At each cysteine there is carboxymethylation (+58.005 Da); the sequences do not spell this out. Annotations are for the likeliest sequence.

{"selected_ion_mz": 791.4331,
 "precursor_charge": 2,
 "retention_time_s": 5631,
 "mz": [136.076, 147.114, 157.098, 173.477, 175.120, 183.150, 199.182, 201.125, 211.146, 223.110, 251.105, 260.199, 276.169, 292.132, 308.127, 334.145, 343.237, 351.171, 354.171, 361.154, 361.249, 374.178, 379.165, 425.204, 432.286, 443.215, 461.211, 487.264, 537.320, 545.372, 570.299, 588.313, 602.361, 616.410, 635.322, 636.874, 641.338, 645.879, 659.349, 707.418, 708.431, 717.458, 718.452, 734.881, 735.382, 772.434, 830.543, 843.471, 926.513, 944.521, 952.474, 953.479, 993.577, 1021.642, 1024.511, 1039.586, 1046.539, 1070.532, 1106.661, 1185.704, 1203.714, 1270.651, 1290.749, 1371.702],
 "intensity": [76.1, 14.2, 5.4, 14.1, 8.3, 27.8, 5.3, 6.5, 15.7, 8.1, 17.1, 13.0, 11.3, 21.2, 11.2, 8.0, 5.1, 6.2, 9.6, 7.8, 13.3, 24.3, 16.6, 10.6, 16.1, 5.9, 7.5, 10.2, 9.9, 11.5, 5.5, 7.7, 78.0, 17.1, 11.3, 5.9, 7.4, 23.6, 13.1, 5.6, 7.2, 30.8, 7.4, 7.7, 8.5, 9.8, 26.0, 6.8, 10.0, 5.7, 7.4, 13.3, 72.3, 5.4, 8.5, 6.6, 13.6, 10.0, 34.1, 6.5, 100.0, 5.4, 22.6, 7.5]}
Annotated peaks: y1 = 147.114 | y2 = 260.199 | y3 = 361.249 | y4 = 432.286 | y5 = 545.372 | y6 = 616.410 | y7 = 717.458 | y8 = 830.543 | y9 = 993.577 | y10 = 1106.661 | y11 = 1203.714 | y11++ = 602.361 | y12 = 1290.749 | y12++ = 645.879 | b3 = 292.132 | b4 = 379.165 | y3-H2O = 343.237 | y11-H2O = 1185.704 | y12-H2O++ = 636.874 | b4-H2O = 361.154 | a4 = 351.171 | int. PI-CO = 183.150 | int. PI = 211.146 | int. YS-CO = 223.110 | int. YS = 251.105 | int. GYS = 308.127 | int. PIM(diox) = 374.178 | int. SPIM(diox) = 461.211 | int. PIM(diox)L = 487.264 | int. PIM(diox)LT = 588.313 | int. PIM(diox)LTA = 659.349 | imm(Y) = 136.076
Plausible peptides:
#1 AGYSPIM(diox)LTALATLK: 90%
PTMs: dioxidation on M7; Chemical formula: C71H120N16O22S; Precursor error: +2.1 ppm; Observed mass: 1580.852 Da

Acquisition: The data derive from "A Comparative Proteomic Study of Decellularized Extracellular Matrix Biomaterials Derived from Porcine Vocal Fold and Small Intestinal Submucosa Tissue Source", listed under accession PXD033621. The origin of the sample is Sus scrofa. Sample conditions: material: small intestinal submucosa; treatment: decellularized (commercial). Proteolysis: trypsin. Spectra were acquired on Orbitrap Fusion.